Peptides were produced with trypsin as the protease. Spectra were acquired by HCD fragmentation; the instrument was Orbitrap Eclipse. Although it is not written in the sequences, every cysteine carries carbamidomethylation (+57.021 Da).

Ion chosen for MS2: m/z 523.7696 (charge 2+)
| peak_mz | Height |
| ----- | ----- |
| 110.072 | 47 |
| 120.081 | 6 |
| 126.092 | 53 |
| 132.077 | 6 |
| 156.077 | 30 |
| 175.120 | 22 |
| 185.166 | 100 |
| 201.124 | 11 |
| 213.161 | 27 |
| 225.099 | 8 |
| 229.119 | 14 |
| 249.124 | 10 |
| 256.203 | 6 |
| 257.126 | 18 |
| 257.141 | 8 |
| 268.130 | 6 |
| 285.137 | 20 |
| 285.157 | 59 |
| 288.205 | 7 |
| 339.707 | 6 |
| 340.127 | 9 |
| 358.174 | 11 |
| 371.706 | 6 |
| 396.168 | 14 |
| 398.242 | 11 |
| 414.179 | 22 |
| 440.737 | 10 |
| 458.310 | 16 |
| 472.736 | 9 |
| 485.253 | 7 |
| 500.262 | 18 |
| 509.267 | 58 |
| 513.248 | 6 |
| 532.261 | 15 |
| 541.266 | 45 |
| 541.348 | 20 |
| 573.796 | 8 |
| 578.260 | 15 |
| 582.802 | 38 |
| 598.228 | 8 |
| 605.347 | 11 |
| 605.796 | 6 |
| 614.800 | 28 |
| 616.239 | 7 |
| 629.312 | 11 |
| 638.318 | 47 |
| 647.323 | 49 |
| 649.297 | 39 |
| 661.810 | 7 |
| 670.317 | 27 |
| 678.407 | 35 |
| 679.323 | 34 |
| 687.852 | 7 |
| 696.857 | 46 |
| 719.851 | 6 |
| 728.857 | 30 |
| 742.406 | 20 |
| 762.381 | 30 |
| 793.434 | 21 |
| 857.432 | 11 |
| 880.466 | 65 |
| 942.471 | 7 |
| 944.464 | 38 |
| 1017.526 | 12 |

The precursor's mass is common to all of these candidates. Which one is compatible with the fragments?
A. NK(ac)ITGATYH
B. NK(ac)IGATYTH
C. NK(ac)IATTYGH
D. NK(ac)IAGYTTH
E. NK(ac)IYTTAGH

D.

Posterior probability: 99%
Fragment annotation:
m/z 285.16: b2
m/z 126.09: imm. K(ac)-NH3
m/z 110.07: imm. H
m/z 649.30: y6
m/z 762.38: y7
m/z 156.08: y1
m/z 257.13: y2
m/z 578.26: y5
m/z 398.24: b3
m/z 358.17: y3
m/z 268.13: b2-NH3